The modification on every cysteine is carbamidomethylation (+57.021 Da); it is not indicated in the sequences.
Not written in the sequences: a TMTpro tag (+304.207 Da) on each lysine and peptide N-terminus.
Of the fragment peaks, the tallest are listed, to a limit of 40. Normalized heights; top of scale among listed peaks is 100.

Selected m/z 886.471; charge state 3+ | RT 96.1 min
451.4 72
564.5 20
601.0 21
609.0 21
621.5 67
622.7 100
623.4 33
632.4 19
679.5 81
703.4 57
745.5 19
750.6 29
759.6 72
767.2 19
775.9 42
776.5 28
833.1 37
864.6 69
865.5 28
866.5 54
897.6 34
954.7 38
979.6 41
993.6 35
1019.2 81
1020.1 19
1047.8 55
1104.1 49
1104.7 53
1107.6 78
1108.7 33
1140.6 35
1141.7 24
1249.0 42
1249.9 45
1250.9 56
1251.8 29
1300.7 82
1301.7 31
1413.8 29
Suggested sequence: ANAAAYLQHLCFENEGIK
How sure: confident, 99%
Molecular formula: C106[13C]14H187N27[15N]4O34S
Calculated mass: 2656.3929 Da
Bond coverage: 14 of 17
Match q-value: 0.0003
Peaks accounted for:
ion	m/z
y1	451.4
y2	564.5
y3	621.5
b9++	622.7
b4	632.4
b10++	679.5
b5	703.4
y4 or b11-H2O++	750.6
b11++	759.6
y10-H2O++	767.2
y10++	775.9
b12++	833.1
y5	864.6
y5 iso1	865.5
b6	866.5
b13++	897.6
b14++	954.7
b7	979.6
y6	993.6
b15++	1019.2
b16++	1047.8
b17++	1104.1
b8	1107.6
b8 iso1	1108.7
y7	1140.6
y8	1300.7
y8 iso1	1301.7
y9	1413.8

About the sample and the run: Sample: Rattus norvegicus. The sample: material: neurointermediate lobe of pituitary; strain: Sprague Dawley; fraction: 12. The proteins had been digested by trypsin. The mass spectrometer used was Orbitrap Fusion Lumos, with CID as the fragmentation method. Fragment m/z values are accurate only to about 0.5.